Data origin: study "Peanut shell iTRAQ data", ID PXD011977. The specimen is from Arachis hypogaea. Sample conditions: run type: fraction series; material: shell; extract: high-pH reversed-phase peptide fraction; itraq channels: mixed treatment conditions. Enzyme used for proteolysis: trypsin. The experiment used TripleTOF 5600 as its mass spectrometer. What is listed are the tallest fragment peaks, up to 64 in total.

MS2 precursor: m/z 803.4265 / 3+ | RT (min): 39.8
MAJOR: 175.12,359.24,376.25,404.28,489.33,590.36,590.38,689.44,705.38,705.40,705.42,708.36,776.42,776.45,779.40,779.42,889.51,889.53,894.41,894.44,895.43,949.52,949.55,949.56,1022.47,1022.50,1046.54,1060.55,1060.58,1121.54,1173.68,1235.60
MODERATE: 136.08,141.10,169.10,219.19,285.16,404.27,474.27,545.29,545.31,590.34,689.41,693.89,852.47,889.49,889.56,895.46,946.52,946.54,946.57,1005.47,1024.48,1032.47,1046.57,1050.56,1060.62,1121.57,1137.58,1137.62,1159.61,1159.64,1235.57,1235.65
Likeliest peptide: [iTRAQ8plex]-ALTN[Deamidated]AIGNLNVQDAYADALR - 99%
Molecular formula: C97[13C]7H170N29[15N]O35
Calculated mass: 2407.2650 Da
Matched intensity: 44%
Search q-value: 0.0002
Residues whose order the peaks leave open: A18-L19
Ions assigned: imm(Y) at 136.08, y1+ at 175.12, internal-IGN at 285.16, y3+ at 359.24, b1+ at 376.25, y4+ at 474.27, b2+ at 489.33, y5+ at 545.31, b3+ at 590.38, b4+ at 705.40, y6+ at 708.36, b5+ at 776.45, y7+ at 779.40, b6+ at 889.53, y8+ at 894.44, b7+ at 946.54, y9-NH3+ at 1005.47, y9+ at 1022.50, b8+ at 1060.58, y10+ at 1121.57, b9+ at 1173.68, y11+ at 1235.60